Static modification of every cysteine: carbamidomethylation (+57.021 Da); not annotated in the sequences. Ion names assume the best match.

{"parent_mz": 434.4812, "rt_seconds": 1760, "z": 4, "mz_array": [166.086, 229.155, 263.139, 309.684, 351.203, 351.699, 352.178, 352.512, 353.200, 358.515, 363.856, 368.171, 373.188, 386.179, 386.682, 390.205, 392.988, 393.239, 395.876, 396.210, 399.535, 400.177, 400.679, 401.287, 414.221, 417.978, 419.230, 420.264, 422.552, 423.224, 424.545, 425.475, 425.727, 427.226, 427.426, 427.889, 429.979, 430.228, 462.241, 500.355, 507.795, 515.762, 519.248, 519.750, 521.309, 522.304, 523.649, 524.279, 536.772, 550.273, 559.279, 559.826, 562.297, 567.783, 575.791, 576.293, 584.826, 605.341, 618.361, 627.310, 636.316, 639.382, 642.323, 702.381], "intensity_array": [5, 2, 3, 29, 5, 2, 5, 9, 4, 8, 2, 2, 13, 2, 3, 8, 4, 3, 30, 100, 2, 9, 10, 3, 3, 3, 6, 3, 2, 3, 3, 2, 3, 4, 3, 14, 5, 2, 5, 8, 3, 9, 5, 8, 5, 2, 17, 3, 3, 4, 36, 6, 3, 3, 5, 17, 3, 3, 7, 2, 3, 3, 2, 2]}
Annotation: 166.086 y1 +F, 351.203 y3 +GK, 521.309 y5 +GI, 618.361 y6 +P, 309.684 y6^2, 353.200 y7^2 +S, 515.762 b10^2, 559.279 b11^2 +S, 373.188 b11^3, 636.316 b13^2 +PG, 424.545 b13^3, 462.241 b14^3 +I, 425.727 y8-H2O^2, 550.273 b11-H2O^2, 627.310 b13-H2O^2, 429.979 parent-H2O^4, 430.228 parent-NH3^4
Possible peptides:
#1 RRNGTGPAGYSPGIGKF, probability 90%
Formula: C76H119N25O22; Calculated monoisotopic mass: 1733.8962 Da; Precursor error: -0.3 ppm; Intensity explained: 29%; Protein: Chlorophyll a-b binding protein, chloroplastic (lhcb5, Q9FEK6); Neutral mass: 1733.896 Da

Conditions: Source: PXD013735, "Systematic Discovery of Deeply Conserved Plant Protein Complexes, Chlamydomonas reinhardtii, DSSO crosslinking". Organism: Chlamydomonas reinhardtii. Conditions of this sample: run type: fraction series; strain: UTEX 90; material: whole-cell native extract; treatment: DSSO crosslinking (0.5 mM, 1 hour); extract: size exclusion chromatography fraction of native extract; fraction: SEC fraction 15. Proteins were digested with chymotrypsin. Fragmentation: CID; instrument: Orbitrap Fusion Lumos.